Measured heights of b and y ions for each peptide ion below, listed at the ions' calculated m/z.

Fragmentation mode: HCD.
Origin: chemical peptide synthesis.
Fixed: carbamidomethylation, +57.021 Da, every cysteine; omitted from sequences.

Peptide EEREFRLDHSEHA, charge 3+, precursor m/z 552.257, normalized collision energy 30
(227.114, 32%) <y2>
(356.156, 3%) <y3>
(424.206, 4%) <b6(2+)>
(443.188, 3%) <y4>
(538.262, 68%) <b8(2+)>
(544.236, 15%) <b4>
(556.268, 21%) <y9(2+)>
(580.247, 19%) <y5>
(606.791, 8%) <b9(2+)>
(650.307, 9%) <b10(2+)>
(714.829, 100%) <b11(2+)>
(783.358, 5%) <b12(2+)>

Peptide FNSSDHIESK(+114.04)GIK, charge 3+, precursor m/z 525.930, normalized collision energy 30
(147.113, 21%) <y1>
(262.119, 12%) <b2>
(317.218, 6%) <y3>
(513.291, 18%) <y8(2+)>
(570.804, 12%) <y9(2+)>
(614.320, 23%) <y10(2+)>
(646.388, 12%) <y5>
(657.836, 100%) <y11(2+)>
(714.857, 81%) <y12(2+)>
(775.431, 22%) <y6>
(888.515, 14%) <y7>

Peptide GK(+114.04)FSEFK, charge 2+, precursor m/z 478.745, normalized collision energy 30
(147.113, 13%) <y1>
(294.181, 34%) <y2>
(300.167, 11%) <b2>
(423.224, 5%) <y3>
(447.235, 6%) <b3>
(450.235, 32%) <y6(2+)>
(510.256, 22%) <y4>
(657.324, 100%) <y5>
(663.310, 4%) <b5>
(810.378, 1%) <b6>
(899.462, 2%) <y6>

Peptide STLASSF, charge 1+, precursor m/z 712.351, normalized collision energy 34
(166.086, 39%) <y1>
(189.087, 52%) <b2>
(253.118, 65%) <y2>
(302.171, 100%) <b3>
(340.150, 19%) <y3>
(373.208, 55%) <b4>
(411.187, 10%) <y4>
(460.240, 13%) <b5>
(524.271, 3%) <y5>

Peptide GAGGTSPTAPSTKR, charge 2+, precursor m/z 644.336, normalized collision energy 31
(129.066, 3%) <b2>
(175.119, 5%) <y1>
(186.087, 2%) <b3>
(243.109, 5%) <b4>
(303.214, 1%) <y2>
(344.156, 6%) <b5>
(429.246, 23%) <y8(2+)>
(431.188, 7%) <b6>
(472.762, 16%) <y9(2+)>
(491.294, 2%) <y4>
(523.285, 4%) <y10(2+)>
(551.796, 6%) <y11(2+)>
(580.307, 19%) <y12(2+)>
(588.346, 41%) <y5>
(615.826, 3%) <y13(2+)>
(629.289, 1%) <b8>
(659.383, 11%) <y6>
(700.326, 3%) <b9>
(760.431, 10%) <y7>
(857.484, 100%) <y8>
(944.516, 32%) <y9>
(1045.564, 6%) <y10>
(1102.585, 2%) <y11>
(1159.607, 3%) <y12>

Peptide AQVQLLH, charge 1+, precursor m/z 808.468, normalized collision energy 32
(156.077, 84%) <y1>
(200.103, 100%) <b2>
(269.161, 55%) <y2>
(299.171, 50%) <b3>
(382.245, 34%) <y3>
(427.230, 60%) <b4>
(510.303, 16%) <y4>
(540.314, 74%) <b5>
(609.372, 18%) <y5>
(653.398, 18%) <b6>

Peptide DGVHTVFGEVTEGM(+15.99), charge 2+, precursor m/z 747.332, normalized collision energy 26
(166.053, 49%) <y1>
(223.075, 100%) <y2>
(352.117, 17%) <y3>
(409.183, 7%) <b4>
(453.165, 42%) <y4>
(510.231, 6%) <b5>
(521.254, 2%) <b10(2+)>
(552.233, 10%) <y5>
(571.777, 8%) <b11(2+)>
(609.299, 19%) <b6>
(664.810, 5%) <b13(2+)>
(756.367, 18%) <b7>
(813.389, 5%) <b8>
(885.366, 5%) <y8>
(942.432, 31%) <b9>
(1041.500, 43%) <b10>
(1142.548, 18%) <b11>
(1271.590, 22%) <b12>
(1328.612, 11%) <b13>

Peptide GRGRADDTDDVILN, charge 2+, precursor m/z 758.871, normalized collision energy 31
(133.061, 4%) <y1>
(214.130, 4%) <b2>
(246.145, 9%) <y2>
(364.675, 23%) <b7(2+)>
(472.713, 39%) <b9(2+)>
(530.226, 100%) <b10(2+)>
(579.760, 33%) <b11(2+)>
(613.316, 10%) <b6>
(636.302, 60%) <b12(2+)>
(692.844, 39%) <b13(2+)>
(728.343, 15%) <b7>

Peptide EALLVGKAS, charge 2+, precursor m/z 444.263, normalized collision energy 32
(106.050, 15%) <y1>
(177.087, 6%) <y2>
(201.087, 76%) <b2>
(287.682, 3%) <y6(2+)>
(305.182, 22%) <y3>
(314.171, 33%) <b3>
(356.224, 54%) <b7(2+)>
(362.203, 100%) <y4>
(427.255, 4%) <b4>
(461.272, 100%) <y5>
(574.356, 42%) <y6>
(687.440, 12%) <y7>

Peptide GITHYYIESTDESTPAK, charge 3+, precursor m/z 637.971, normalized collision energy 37
(147.113, 20%) <y1>
(171.113, 5%) <b2>
(218.150, 14%) <y2>
(272.160, 1%) <b3>
(315.203, 100%) <y3>
(409.219, 14%) <b4>
(416.250, 13%) <y4>
(503.282, 18%) <y5>
(572.283, 34%) <b5>
(589.283, 1%) <y11(2+)>
(632.325, 21%) <y6>
(735.346, 50%) <b6>
(747.352, 26%) <y7>
(848.430, 25%) <b7>
(883.399, 1%) <b16(2+)>
(935.432, 15%) <y9>
(977.473, 7%) <b8>
(1064.474, 5%) <y10>

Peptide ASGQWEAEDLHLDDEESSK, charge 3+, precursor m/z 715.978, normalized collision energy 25
(147.113, 2%) <y1>
(159.076, 11%) <b2>
(344.156, 8%) <b4>
(530.236, 7%) <b5>
(579.262, 2%) <y5>
(586.775, 12%) <y10(2+)>
(644.289, 11%) <y11(2+)>
(659.278, 1%) <b6>
(708.810, 11%) <y12(2+)>
(744.328, 38%) <y13(2+)>
(808.850, 58%) <y14(2+)>
(901.889, 100%) <y15(2+)>
(922.400, 5%) <y8>
(965.919, 2%) <y16(2+)>
(994.429, 30%) <y17(2+)>
(1037.945, 5%) <y18(2+)>
(1059.459, 4%) <y9>
(1172.543, 1%) <y10>
(1487.650, 2%) <y13>

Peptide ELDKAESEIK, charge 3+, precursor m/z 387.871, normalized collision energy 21
(147.113, 13%) <y1>
(238.639, 9%) <y4(2+)>
(243.134, 1%) <b2>
(260.197, 28%) <y2>
(338.679, 5%) <y6(2+)>
(389.239, 7%) <y3>
(402.727, 25%) <y7(2+)>
(460.240, 100%) <y8(2+)>
(476.271, 85%) <y4>
(516.782, 9%) <y9(2+)>
(605.314, 17%) <y5>
(676.351, 13%) <y6>
(773.368, 1%) <b7>

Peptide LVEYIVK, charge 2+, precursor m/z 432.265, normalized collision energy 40
(147.113, 71%) <y1>
(213.160, 34%) <b2>
(246.181, 100%) <y2>
(342.202, 6%) <b3>
(359.265, 24%) <y3>
(505.266, 12%) <b4>
(522.329, 21%) <y4>
(651.371, 26%) <y5>
(750.440, 13%) <y6>

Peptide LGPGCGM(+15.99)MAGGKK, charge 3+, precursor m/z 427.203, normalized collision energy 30
(147.113, 22%) <y1>
(171.113, 34%) <b2>
(195.129, 4%) <y4(2+)>
(230.648, 8%) <y5(2+)>
(275.208, 9%) <y2>
(296.168, 5%) <y6(2+)>
(332.229, 6%) <y3>
(389.251, 100%) <y4>
(398.196, 4%) <y8(2+)>
(460.288, 69%) <y5>
(478.212, 18%) <y9(2+)>
(506.722, 31%) <y10(2+)>
(542.239, 18%) <b6>
(555.249, 99%) <y11(2+)>
(583.759, 77%) <y12(2+)>
(591.328, 42%) <y6>
(689.275, 17%) <b7>
(738.364, 4%) <y7>
(795.385, 20%) <y8>
(820.315, 5%) <b8>
(955.416, 9%) <y9>
(1012.437, 24%) <y10>